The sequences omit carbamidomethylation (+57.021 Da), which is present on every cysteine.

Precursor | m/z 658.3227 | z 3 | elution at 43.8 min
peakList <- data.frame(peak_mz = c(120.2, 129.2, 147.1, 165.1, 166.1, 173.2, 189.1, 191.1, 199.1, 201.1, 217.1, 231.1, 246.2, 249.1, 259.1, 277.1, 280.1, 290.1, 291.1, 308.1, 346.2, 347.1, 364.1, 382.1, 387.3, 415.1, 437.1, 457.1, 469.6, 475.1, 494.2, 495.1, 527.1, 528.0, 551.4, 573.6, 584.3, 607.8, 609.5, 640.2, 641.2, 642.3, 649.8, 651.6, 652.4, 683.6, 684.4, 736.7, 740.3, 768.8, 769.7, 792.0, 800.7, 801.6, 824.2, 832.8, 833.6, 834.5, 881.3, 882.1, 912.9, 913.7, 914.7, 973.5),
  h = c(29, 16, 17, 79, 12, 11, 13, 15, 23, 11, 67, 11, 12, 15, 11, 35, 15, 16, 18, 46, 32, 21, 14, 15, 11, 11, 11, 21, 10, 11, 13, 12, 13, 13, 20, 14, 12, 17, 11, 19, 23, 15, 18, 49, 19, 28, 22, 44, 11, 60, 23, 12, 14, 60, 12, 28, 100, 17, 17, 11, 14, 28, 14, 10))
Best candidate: FCEGLSILN[Deamidated]RGSSGM[Oxidation]TVK
Conf.: 95%
Share of listed intensity explained: 24%; Bond coverage: 6 of 17; Observed mass: 1971.946 Da
Fragment annotation:
  147.1 y1 +K
  246.2 y2 +V
  551.4 y5 +GM[Oxidation]T
  469.6 y9++
  768.8 y15++
  833.6 y16++ +E
  308.1 b2 +FC
  437.1 b3 +E
  129.2 y1-H2O
  290.1 b2-H2O
  280.1 a2
  494.2 y4 or b4
  740.3 b14++ or y14++

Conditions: The biological source of the sample is Sus scrofa domesticus. Extracellular vesicles isolated by differential ultracentrifugation and 0.22 µm filtration; lysed in 8 M urea, trypsin digested; nano-LC C18 75 min gradient on UltiMate 3000 coupled to Orbitrap Fusion Lumos, positive mode, data-dependent acquisition. Conditions of this sample: strain: Duroc; material: seminal plasma extracellular vesicles; method: nano-LC C18, Orbitrap Fusion Lumos, positive mode, data-dependent acquisition. Proteins were cut into peptides with trypsin. MS/MS fragmentation: HCD. MS2 resolution: low (0.5 m/z tolerance).